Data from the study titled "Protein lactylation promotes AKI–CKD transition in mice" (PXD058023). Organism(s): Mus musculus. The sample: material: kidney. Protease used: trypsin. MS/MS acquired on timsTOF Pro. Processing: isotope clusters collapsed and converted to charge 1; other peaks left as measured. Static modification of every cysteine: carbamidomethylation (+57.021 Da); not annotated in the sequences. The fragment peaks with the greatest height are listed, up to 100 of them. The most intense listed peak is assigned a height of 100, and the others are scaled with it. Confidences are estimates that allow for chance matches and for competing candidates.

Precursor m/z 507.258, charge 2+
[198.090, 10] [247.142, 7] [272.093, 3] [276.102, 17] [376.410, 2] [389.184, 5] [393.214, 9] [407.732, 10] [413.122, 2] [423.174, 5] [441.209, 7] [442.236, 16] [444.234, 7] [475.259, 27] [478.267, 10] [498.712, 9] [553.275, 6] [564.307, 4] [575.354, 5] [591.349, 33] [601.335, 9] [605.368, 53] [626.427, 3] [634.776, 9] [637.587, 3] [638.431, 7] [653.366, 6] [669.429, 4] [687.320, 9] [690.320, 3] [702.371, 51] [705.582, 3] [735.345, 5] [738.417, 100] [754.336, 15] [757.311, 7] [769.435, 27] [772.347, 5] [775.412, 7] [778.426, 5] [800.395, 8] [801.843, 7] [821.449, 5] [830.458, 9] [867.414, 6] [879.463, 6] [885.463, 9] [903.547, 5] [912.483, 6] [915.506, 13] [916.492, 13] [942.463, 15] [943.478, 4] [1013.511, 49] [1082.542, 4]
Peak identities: 478.267 y3; 591.349 y4; 738.417 y5; 885.463 y6; 942.463 y7; 276.102 b3; 423.174 b4; 754.336 b6; 867.414 b7; 475.259 parent-CH4SO²⁺; 1013.511 parent
Putative peptide: AGM[+15.9949]FLW[+31.9898]IK
P(correct): 0.90
Share of listed intensity explained: 42%
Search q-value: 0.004
Precursor neutral mass: 1012.501 Da
Order not fixed by the main ion series: none